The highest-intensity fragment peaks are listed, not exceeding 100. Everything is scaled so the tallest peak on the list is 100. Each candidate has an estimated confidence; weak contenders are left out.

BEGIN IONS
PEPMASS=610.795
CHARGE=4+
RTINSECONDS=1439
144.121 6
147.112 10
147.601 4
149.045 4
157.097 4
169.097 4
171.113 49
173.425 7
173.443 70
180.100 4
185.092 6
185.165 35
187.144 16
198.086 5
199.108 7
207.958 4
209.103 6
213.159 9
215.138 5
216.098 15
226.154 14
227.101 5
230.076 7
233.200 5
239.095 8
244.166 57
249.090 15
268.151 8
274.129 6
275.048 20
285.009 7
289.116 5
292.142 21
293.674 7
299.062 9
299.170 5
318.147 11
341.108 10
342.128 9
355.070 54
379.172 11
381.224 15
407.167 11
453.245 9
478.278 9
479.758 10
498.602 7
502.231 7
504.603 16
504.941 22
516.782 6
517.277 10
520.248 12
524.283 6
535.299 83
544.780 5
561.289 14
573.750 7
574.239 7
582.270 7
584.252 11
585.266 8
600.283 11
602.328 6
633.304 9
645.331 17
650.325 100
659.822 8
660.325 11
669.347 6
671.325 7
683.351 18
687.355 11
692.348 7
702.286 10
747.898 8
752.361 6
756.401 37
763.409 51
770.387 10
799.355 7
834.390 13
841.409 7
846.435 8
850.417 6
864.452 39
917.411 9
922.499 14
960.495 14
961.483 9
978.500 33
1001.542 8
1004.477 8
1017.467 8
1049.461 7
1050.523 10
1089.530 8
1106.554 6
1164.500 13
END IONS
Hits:
1. GLM(ox)TTIHAYTNDQNTLDGPHPK | 99%
Mods: oxidation on M3
Elemental formula: C104H162N30O36S
Calculated monoisotopic mass: 2439.1489 Da
Bonds covered: 16 of 21
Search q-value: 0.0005
Peak labels:
147.112 y1 +K
244.166 y2 +P
381.224 y3 +H
478.278 y4 +P
535.299 y5 +G
268.151 y5^2
650.325 y6 +D
763.409 y7 +L
864.452 y8 +T
978.500 y9 +N
1106.554 y10 +Q
171.113 b2 +GL
318.147 b3 +M(ox)
520.248 b5 +TT
770.387 b7 +IH
841.409 b8 +A
1004.477 b9 +Y
226.154 y2-H2O
633.304 y6-NH3
846.435 y8-H2O
960.495 y9-H2O
961.483 y9-NH3
1089.530 y10-NH3
544.780 y10-H2O^2
502.231 b5-H2O
752.361 b7-H2O
187.144 int TI-CO
198.086 int TN-H2O
209.103 int HA
215.138 int TI
216.098 int TN
230.076 int ND
249.090 int M(ox)T
292.142 int GPH
407.167 int DGPH
453.245 int TTIH

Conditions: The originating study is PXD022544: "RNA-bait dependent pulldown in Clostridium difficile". Sample organism: Clostridioides difficile 630. Sample details: strain: 630; material: cell lysate; extract: RNA-bait pull-down eluate (streptavidin beads). Digestion of the proteins employed trypsin. The spectra come from Orbitrap Fusion, and fragmentation was by HCD.